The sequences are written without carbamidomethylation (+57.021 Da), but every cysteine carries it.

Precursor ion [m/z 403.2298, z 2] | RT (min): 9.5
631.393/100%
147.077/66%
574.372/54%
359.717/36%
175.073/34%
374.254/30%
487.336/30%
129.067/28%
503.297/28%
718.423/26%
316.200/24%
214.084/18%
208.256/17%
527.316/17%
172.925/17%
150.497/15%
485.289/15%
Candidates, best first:
#1 SSGSIARK, 0.99
Modifications: none
Error: -0.4 ppm
Share of listed intensity explained: 75%
Backbone bonds with an ion: 5 of 7
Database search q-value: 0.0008
Order not shown by the fragments: A6-K8
Interpreted peaks:
631.393/100% y6
147.077/66% a2
574.372/54% y5
359.717/36% y7++
175.073/34% b2
374.254/30% y3
487.336/30% y4
129.067/28% ?
503.297/28% ?
718.423/26% y7
316.200/24% y6++
214.084/18% b3-H2O
208.256/17% ?
527.316/17% ?
172.925/17% ?
150.497/15% ?
485.289/15% ?

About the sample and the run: The sample derives from Trichoplusia ni. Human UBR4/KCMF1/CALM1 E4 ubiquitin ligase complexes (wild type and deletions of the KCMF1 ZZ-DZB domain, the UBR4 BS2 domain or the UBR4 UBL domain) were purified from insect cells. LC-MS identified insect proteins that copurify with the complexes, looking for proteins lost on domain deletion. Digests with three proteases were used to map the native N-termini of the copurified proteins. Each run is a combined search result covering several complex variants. The sample: strain: High Five cells; material: purified recombinant human UBR4/KCMF1/CALM1 complex with copurified insect proteins; extract: HisTrap affinity and size-exclusion purification. The peptides come from proteins digested with trypsin. Acquisition details: instrument Orbitrap Exploris 480, fragmentation HCD.